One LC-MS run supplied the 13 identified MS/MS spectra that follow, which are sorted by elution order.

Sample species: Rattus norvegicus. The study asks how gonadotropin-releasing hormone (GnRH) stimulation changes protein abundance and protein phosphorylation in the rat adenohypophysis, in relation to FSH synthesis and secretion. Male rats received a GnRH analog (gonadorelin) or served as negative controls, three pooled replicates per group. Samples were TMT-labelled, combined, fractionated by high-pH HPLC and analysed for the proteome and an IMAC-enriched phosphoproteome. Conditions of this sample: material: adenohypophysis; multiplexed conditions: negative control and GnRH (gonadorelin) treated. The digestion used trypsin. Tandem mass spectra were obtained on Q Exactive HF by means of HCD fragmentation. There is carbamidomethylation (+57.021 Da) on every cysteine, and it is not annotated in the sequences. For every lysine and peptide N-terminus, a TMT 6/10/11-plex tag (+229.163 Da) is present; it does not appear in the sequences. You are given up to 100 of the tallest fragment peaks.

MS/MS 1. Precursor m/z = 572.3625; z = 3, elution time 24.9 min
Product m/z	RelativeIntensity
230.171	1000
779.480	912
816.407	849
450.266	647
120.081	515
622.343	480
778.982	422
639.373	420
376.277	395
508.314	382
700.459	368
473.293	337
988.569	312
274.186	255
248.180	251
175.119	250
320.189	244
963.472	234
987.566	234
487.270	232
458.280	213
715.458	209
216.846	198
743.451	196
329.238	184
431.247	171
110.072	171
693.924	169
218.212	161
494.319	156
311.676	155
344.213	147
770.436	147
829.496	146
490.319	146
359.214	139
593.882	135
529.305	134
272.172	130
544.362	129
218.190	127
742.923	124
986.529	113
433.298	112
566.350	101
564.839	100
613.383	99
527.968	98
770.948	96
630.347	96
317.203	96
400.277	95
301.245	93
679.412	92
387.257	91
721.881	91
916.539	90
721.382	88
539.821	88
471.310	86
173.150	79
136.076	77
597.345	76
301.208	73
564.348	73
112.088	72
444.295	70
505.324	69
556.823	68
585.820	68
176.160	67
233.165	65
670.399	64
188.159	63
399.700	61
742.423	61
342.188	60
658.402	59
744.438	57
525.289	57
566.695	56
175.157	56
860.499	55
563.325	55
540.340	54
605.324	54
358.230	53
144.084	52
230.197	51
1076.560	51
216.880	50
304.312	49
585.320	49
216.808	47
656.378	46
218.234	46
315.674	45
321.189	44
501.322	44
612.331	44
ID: VAEKEPINK (high, 99%)
Chemical formula: C69[13C]12H138N15[15N]3O21
Explained intensity: 23%
Peak identities:
y1	376.277
y2	490.319
y4	700.459
y5	829.496
y6^2	593.882
y7^2	658.402
y8^2	693.924
b1	329.238
b2	400.277
b5^2	508.314
b7^2	613.383
b8^2	670.399
y2-NH3	473.293
a1	301.245
a3	501.322
tag ion	230.171
Likely interfering peptide: NQGTADFLPNRPR (3+), giving y1 175.119, y2 272.172, y5 639.373, b6 816.407, b7 963.472, b8 1076.560

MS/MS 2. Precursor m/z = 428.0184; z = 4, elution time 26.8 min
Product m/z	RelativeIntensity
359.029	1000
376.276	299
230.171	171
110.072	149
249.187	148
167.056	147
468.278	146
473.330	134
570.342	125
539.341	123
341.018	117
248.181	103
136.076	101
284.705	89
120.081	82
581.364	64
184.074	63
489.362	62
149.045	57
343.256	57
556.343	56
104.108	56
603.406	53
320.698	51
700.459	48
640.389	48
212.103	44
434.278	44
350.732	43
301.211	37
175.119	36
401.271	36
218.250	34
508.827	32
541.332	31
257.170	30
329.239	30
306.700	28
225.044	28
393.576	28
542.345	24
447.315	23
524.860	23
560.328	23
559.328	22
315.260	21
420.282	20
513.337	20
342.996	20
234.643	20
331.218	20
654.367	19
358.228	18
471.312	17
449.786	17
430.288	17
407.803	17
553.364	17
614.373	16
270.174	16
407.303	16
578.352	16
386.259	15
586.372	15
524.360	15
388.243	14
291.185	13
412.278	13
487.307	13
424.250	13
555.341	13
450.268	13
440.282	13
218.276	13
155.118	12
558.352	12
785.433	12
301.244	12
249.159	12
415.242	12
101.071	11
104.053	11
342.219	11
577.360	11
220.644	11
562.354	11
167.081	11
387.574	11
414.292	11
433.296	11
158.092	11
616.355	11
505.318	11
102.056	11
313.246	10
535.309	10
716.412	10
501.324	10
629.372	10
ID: VTAGALRPSGPPK (high, 99%)
Chemical formula: C71[13C]8H135N19[15N]2O20
Explained intensity: 19%
Peak identities:
y1	376.276
y2	473.330
y11^2	640.389
y11^4	320.698
b1	329.239
b2	430.288
b3	501.324
b7^2	449.786
b10^2	570.342
b2-H2O	412.278
a1	301.244
tag ion	230.171

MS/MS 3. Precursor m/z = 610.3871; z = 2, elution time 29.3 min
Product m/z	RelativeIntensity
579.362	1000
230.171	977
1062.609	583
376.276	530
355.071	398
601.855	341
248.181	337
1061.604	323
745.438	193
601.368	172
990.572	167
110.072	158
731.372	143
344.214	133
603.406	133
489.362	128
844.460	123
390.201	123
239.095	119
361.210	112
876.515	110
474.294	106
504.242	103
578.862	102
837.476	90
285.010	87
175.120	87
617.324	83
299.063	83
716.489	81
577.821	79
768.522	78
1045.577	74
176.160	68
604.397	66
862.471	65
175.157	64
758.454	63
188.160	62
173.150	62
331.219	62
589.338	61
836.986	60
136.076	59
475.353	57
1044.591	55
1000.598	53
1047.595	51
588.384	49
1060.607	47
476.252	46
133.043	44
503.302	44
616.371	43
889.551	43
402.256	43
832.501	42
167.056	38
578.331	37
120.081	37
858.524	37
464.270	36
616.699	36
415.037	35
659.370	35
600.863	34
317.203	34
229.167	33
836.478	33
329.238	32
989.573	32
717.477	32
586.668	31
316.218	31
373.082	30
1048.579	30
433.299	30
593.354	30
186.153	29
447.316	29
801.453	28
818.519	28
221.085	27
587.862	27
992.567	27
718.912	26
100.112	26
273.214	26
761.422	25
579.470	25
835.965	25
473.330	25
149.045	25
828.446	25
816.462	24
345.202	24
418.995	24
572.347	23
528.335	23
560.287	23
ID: TATLEVK (fairly high, 90%)
Chemical formula: C49[13C]8H100N10[15N]2O16
Explained intensity: 21%
Peak identities:
y1	376.276
y2	475.353
y3	604.397
y4	717.477
y5	818.519
y6	889.551
b1	331.219
b2	402.256
b3	503.302
b5	745.438
tag ion	230.171

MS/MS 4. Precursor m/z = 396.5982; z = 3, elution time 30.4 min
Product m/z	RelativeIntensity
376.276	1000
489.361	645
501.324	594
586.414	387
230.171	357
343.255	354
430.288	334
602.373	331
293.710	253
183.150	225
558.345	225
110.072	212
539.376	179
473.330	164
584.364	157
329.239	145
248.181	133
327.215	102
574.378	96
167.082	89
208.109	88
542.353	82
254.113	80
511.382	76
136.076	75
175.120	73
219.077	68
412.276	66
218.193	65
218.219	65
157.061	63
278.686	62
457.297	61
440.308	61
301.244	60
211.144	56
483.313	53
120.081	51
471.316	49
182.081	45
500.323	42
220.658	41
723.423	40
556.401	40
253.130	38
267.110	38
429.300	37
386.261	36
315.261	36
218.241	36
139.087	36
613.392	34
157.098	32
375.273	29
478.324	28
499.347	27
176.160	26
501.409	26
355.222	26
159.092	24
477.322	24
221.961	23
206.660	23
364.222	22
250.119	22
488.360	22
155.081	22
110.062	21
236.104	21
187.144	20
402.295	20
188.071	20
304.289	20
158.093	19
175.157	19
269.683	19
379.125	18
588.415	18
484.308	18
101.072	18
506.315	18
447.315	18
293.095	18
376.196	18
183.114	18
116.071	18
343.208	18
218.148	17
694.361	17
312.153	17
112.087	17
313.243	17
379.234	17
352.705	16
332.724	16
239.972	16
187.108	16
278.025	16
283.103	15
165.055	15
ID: VTATPLK (fairly high, 90%)
Chemical formula: C49[13C]8H100N10[15N]2O14
Explained intensity: 57%
Peak identities:
y1	376.276
y2	489.361
y3	586.414
y3^2	293.710
b1	329.239
b2	430.288
b3	501.324
b4	602.373
b2-H2O	412.276
b3-H2O	483.313
b4-H2O	584.364
a1	301.244
a2	402.295
a3	473.330
a4	574.378
internal PL-CO	183.150
internal PL	211.144
tag ion	230.171

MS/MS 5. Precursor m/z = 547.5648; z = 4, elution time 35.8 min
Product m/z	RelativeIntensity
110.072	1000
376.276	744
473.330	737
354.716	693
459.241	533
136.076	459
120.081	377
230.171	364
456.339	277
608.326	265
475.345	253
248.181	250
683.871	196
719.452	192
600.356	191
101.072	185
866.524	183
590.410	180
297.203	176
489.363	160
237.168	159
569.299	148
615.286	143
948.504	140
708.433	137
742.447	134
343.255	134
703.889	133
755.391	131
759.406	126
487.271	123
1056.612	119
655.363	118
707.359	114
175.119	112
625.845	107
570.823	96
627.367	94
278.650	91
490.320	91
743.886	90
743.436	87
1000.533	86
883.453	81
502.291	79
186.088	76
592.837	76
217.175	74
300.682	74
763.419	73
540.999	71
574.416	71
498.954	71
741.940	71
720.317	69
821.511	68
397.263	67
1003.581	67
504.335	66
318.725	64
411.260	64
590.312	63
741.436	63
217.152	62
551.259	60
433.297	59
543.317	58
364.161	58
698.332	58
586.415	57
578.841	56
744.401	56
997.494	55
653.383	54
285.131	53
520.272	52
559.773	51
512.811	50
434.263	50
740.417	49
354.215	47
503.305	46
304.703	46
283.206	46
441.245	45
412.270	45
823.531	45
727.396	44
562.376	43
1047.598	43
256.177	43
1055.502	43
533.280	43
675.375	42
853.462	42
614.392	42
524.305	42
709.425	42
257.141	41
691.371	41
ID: LIHDLPEHHFETLK (high, 99%)
Chemical formula: C96[13C]8H161N23[15N]2O26
Explained intensity: 42%
Peak identities:
y1	376.276
y2	489.363
y3	590.410
y4	719.452
y5	866.524
y6	1003.581
y6^2	502.291
y7^2	570.823
y9^2	683.871
y10^2	740.417
b1	343.255
b2	456.339
b3^2	297.203
b4	708.433
b4^2	354.716
b5	821.511
b5^2	411.260
b7	1047.598
b7^2	524.305
b8^2	592.837
b9^3	441.245
b11^3	533.280
internal PEH	364.161
H immonium	110.072
F immonium	120.081
tag ion	230.171

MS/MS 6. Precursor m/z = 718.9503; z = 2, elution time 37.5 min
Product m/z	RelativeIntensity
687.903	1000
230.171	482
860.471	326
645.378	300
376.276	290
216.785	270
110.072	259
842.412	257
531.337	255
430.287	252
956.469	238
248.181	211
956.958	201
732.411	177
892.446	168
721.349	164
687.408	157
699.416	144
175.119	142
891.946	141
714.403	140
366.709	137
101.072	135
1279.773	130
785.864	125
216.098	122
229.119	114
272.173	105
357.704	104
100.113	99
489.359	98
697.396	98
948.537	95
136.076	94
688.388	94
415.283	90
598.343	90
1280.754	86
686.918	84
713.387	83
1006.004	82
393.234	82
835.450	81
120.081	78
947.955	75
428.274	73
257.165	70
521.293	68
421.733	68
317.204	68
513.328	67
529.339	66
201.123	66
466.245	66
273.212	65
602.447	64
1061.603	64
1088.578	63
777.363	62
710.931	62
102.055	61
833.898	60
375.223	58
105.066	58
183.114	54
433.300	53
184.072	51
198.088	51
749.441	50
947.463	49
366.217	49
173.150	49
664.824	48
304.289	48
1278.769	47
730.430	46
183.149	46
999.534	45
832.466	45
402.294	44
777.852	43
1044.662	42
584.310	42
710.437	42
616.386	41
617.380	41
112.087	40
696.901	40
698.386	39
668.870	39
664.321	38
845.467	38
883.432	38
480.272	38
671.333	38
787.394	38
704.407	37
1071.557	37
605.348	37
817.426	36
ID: YQSNIIIK (fairly high, 90%)
Chemical formula: C61[13C]8H115N13[15N]2O17
Explained intensity: 15%
Peak identities:
y1	376.276
y2	489.359
y3	602.447
y7	1044.662
b1	393.234
b2	521.293
b5	835.450
b6	948.537
precursor-NH3^2	710.437
Q immonium	101.072
Y immonium	136.076
tag ion	230.171

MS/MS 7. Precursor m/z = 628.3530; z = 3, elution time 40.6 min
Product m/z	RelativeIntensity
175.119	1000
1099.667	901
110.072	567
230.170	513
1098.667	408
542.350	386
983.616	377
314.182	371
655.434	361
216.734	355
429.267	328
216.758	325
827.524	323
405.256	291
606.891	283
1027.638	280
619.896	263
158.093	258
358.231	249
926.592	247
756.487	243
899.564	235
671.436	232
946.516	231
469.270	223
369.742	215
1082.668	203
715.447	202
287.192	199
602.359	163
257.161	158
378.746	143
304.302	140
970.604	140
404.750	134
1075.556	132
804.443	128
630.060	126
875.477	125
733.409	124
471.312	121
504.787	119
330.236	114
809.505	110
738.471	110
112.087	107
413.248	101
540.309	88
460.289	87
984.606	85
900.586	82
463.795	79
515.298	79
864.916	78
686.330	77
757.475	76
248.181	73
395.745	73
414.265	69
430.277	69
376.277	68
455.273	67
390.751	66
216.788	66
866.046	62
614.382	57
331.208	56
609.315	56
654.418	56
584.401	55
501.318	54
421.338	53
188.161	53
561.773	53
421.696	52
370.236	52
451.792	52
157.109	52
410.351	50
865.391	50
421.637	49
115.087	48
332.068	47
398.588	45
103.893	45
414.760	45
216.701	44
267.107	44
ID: LQISHEAAACITALR (high, 99%)
Chemical formula: C78[13C]4H140N23[15N]O24S
Explained intensity: 31%
Peak identities:
y1	175.119
y4	460.289
y5^2	287.192
y6	733.409
y7	804.443
y8	875.477
y9	946.516
y10	1075.556
b2	471.312
b3	584.401
b4	671.436
b5^2	404.750
b6^2	469.270
b7^2	504.787
b8^2	540.309
y1-H2O	157.109
y1-NH3	158.093
b5-H2O^2	395.745
H immonium	110.072
R-NH3 immonium	112.087
tag ion	230.170
Likely interfering peptide: GAALITAVGVR (2+), giving y3 331.208, b2 358.231, b3 429.267, y4 430.277, y5 501.318, b4 542.350, y6 602.359, b5 655.434, y7 715.447, b6 756.487, b7 827.524, y9 899.564, b8 926.592, y10 970.604, b9 983.616

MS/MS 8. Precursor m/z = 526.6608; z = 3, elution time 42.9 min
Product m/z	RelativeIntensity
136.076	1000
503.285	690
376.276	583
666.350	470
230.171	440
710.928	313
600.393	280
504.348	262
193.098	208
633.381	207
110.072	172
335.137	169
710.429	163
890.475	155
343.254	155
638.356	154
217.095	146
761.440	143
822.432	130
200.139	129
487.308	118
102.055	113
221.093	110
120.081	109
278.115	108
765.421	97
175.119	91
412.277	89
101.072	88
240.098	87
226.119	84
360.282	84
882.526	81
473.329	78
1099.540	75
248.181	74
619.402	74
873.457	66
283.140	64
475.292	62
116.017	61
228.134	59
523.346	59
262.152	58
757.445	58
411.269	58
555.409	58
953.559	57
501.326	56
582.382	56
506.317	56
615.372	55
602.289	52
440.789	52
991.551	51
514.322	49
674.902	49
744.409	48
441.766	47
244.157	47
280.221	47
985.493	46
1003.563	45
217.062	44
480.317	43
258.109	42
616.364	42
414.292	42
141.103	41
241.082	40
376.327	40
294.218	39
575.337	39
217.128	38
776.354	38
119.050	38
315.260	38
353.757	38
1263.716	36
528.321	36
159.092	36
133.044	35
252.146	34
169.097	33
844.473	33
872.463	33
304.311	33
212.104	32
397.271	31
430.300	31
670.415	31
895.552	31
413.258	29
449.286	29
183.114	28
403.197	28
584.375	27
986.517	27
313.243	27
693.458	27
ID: KFSSFFK (fairly high, 90%)
Chemical formula: C69[13C]12H123N12[15N]3O16
Explained intensity: 15%
Peak identities:
y1	376.276
y2	523.346
y3	670.415
y4	757.445
y5	844.473
y6	991.551
b1^2	294.218
b3^2	411.269
b5^2	528.321
y2-NH3	506.317
F immonium	120.081
tag ion	230.171
Likely interfering peptide: LCYVGYNIEQEQK (4+), giving b2 503.285, y3 633.381, b3 666.350, y4 761.440, b4 765.421, y5 890.475, y6 1003.563, b7 1099.540

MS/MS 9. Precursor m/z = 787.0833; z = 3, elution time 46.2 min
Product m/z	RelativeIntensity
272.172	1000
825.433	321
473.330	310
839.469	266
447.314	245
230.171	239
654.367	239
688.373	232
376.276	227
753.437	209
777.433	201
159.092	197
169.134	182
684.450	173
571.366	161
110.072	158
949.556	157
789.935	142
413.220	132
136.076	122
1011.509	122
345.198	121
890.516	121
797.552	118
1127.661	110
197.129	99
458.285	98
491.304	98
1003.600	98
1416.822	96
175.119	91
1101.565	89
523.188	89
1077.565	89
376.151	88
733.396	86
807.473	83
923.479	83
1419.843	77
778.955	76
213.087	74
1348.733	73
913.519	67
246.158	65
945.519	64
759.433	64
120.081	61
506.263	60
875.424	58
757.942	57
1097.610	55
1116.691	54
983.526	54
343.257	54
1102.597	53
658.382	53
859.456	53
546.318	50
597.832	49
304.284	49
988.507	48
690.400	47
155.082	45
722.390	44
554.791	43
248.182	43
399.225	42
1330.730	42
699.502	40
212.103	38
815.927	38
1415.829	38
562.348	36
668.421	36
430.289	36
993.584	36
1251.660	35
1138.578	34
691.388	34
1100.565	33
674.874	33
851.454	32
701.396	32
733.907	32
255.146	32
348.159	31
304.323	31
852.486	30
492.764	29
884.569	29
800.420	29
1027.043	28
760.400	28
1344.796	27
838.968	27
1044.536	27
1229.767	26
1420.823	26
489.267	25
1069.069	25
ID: IETDHWPGPPSLAAIGTDPR (high, 99%)
Chemical formula: C103[13C]4H164N27[15N]O32
Explained intensity: 34%
Peak identities:
y1	175.119
y2	272.172
y8	800.420
y9	913.519
y11	1097.610
y12^2	597.832
y13	1251.660
y14	1348.733
y14^2	674.874
b1	343.257
b4	688.373
b5	825.433
b5^2	413.220
b6	1011.509
b6^2	506.263
b7^2	554.791
b13^2	815.927
b14^2	851.454
b18^2	1044.536
y2-NH3	255.146
y10-NH3	983.526
y14-H2O	1330.730
H immonium	110.072
W immonium	159.092
tag ion	230.171

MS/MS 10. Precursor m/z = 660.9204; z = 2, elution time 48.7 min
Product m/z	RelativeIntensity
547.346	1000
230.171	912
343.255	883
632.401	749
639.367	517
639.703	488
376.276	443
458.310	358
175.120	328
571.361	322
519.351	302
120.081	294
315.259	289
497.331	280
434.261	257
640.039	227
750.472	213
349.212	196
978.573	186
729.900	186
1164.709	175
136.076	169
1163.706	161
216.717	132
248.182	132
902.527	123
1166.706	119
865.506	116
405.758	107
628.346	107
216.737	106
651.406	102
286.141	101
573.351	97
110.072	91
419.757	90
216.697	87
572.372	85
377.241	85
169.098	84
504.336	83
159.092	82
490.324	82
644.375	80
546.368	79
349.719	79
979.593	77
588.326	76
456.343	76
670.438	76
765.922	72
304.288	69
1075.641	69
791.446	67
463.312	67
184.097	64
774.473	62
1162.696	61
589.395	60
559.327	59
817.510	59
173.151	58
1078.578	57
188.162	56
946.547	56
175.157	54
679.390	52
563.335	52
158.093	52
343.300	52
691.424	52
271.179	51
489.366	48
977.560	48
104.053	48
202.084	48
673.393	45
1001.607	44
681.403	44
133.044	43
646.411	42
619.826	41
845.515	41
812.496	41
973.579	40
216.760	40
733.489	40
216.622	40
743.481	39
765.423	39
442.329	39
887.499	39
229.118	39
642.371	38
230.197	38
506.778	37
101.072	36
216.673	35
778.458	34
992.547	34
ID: ILDVFQK (high, 99%)
Chemical formula: C57[13C]8H107N11[15N]2O15
Explained intensity: 29%
Peak identities:
y1	376.276
y2	504.336
y3	651.406
y4	750.472
y5	865.506
y6	978.573
b1	343.255
b2	456.343
b3	571.361
b4	670.438
b5	817.510
a1	315.259
Q immonium	101.072
F immonium	120.081
tag ion	230.171

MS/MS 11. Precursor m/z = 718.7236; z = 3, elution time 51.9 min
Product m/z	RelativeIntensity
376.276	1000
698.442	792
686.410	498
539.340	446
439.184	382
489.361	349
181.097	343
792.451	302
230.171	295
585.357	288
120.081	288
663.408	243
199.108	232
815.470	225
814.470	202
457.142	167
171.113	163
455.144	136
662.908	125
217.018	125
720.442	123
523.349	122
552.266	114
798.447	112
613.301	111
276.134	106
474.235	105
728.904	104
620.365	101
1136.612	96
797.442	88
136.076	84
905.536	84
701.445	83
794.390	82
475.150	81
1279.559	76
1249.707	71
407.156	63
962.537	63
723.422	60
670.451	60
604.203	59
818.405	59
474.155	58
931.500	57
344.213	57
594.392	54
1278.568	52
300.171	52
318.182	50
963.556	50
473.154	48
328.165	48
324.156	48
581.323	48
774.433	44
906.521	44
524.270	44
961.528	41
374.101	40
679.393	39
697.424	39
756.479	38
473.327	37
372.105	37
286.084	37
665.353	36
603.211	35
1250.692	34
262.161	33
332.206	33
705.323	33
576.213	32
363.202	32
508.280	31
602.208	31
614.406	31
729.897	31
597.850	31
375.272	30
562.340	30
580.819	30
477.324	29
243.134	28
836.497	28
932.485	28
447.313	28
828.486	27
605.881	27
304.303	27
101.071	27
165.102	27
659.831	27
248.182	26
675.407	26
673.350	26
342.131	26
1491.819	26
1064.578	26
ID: SDGDTILLNCLEAFK (high, 99%)
Chemical formula: C89[13C]8H158N20[15N]2O30S
Explained intensity: 19%
Peak identities:
y1	376.276
y2	523.349
y3	594.392
y4	723.422
y5	836.497
b5	705.323
b6	818.405
b7	931.500
F immonium	120.081
tag ion	230.171

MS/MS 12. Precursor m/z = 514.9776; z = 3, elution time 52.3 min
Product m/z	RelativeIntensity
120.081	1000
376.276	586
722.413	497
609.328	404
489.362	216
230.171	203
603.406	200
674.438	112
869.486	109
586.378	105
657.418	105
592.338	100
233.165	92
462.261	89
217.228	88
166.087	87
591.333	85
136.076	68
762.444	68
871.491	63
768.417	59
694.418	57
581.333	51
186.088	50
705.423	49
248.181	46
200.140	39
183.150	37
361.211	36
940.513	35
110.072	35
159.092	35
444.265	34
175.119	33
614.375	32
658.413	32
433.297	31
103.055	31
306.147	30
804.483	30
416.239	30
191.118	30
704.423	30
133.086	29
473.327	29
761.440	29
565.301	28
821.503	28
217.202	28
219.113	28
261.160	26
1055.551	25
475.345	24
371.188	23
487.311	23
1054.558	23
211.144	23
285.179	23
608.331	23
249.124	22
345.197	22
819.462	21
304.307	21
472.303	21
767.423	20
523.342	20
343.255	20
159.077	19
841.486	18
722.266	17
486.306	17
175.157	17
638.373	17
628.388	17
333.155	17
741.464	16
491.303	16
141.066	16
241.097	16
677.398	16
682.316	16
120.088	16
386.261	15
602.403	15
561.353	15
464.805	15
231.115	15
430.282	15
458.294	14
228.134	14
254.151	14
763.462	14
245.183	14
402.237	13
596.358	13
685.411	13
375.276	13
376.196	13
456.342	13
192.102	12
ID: MTFLFANLK (high, 99%)
Chemical formula: C68[13C]8H121N13[15N]2O16S
Explained intensity: 68%
Peak identities:
y1	376.276
y2	489.362
y2^2	245.183
y3	603.406
y4	674.438
y5	821.503
b1	361.211
b2	462.261
b3	609.328
b4	722.413
b5	869.486
b6	940.513
b7	1054.558
y3-NH3	586.378
y4-NH3	657.418
y5-NH3	804.483
a3	581.333
a4	694.418
a5	841.486
internal AN	186.088
internal FA-CO	191.118
internal NL-CO	200.140
internal FA	219.113
internal NL	228.134
internal TF-H2O	231.115
internal FL-CO	233.165
internal TF	249.124
internal FL	261.160
internal FAN	333.155
F immonium	120.081
tag ion	230.171

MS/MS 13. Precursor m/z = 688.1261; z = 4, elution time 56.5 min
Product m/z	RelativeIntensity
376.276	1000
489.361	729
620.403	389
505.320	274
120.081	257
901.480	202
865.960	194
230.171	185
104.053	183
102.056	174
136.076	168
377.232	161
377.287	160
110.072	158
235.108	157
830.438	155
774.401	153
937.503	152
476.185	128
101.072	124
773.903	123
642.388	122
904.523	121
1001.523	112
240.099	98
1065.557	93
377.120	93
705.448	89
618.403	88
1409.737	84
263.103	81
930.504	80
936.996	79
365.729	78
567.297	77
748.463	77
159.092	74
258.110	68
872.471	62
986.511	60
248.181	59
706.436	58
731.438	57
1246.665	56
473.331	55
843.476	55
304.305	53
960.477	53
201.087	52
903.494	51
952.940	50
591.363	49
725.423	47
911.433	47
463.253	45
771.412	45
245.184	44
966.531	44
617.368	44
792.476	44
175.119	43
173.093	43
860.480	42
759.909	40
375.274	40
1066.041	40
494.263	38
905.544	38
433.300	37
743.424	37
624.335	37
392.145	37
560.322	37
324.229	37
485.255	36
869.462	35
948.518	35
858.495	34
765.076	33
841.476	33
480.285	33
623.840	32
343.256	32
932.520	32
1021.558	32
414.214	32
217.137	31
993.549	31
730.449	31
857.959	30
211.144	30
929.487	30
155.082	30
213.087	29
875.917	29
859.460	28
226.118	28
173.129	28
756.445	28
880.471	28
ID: FPPATENFLYHLAAAEQMLK (high, 99%)
Chemical formula: C123[13C]8H199N27[15N]2O33S
Explained intensity: 64%
Peak identities:
y1	376.276
y2	489.361
y2^2	245.184
y3	620.403
y4	748.463
b1	377.232
b4	642.388
b5	743.424
b6	872.471
b7	986.511
b9	1246.665
b10	1409.737
b11^2	773.903
b12^2	830.438
b13^2	865.960
b14^2	901.480
b15^2	936.996
b16^2	1001.523
b17^2	1065.557
y4-H2O	730.449
y4-NH3	731.438
y5-NH3	860.480
y14-H2O^2	930.504
b5-H2O	725.423
internal AT-H2O	155.082
internal AT	173.093
internal AE	201.087
internal EQ-H2O	240.099
internal EQ	258.110
internal LYH	414.214
internal YHLA	485.255
Q immonium	101.072
E immonium	102.056
M immonium	104.053
H immonium	110.072
F immonium	120.081
Y immonium	136.076
tag ion	230.171
b11^2 M+1	774.401
b15^2 M+1	937.503